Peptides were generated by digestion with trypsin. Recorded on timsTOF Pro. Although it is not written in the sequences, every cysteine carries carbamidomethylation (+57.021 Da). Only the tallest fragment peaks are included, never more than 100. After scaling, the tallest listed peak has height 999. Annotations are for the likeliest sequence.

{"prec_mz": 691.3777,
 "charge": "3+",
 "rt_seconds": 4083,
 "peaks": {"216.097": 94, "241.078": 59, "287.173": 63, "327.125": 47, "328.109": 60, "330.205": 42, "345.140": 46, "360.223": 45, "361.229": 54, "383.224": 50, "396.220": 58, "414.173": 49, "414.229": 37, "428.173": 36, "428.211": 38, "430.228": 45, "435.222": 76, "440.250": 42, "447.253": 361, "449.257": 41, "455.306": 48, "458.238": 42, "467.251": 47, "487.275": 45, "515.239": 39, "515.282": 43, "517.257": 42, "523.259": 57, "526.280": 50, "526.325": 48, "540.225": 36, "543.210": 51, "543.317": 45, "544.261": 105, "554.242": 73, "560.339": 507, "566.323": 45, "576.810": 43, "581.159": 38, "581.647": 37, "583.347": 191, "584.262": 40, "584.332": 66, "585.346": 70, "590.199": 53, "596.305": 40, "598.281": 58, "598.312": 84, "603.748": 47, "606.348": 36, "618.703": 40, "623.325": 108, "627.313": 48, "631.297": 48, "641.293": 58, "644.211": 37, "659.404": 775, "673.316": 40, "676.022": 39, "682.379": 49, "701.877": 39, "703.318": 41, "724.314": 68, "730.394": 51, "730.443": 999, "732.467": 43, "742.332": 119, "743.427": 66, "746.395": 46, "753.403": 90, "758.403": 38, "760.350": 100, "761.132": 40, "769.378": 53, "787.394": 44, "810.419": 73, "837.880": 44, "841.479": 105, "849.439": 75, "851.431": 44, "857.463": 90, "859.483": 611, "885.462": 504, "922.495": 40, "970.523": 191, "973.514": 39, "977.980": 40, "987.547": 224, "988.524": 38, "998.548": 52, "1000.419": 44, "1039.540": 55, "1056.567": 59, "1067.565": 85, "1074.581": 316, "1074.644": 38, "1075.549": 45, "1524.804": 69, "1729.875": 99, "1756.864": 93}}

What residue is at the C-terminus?
Lysine, symbol K.

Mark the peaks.
360.223 y_3 +NVK, 447.253 y_4 +S, 560.339 y_5 +L, 659.404 y_6 +V, 330.205 y_6 2+, 730.443 y_7 +A, 859.483 y_8 +E, 987.547 y_9 +Q, 1074.581 y_10 +S, 701.877 y_14 2+, 583.347 b_5, 885.462 b_9, 998.548 b_10 +I, 430.228 y_4-NH3, 543.317 y_5-NH3, 841.479 y_8-H2O, 970.523 y_9-NH3, 1056.567 y_10-H2O, 1729.875 y_17-NH3, 566.323 b_5-NH3, 753.403 b_7-H2O, 1067.565 b_11-H2O, 216.097 internal-SQ, 345.140 internal-QES, 428.211 internal-QEAV

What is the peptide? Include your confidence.
VLLQESTGGISQEAVLSNVK
Assignment confidence: very strong
Competing matches: n/a

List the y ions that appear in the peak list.
y3, y4, y5, y6, y7, y8, y9, y10 and y14.

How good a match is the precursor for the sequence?
Since the calculated m/z is 691.3793, the error works out to -2.3 ppm.

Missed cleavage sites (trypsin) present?
Zero missed sites.

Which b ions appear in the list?
b5, b9 and b10.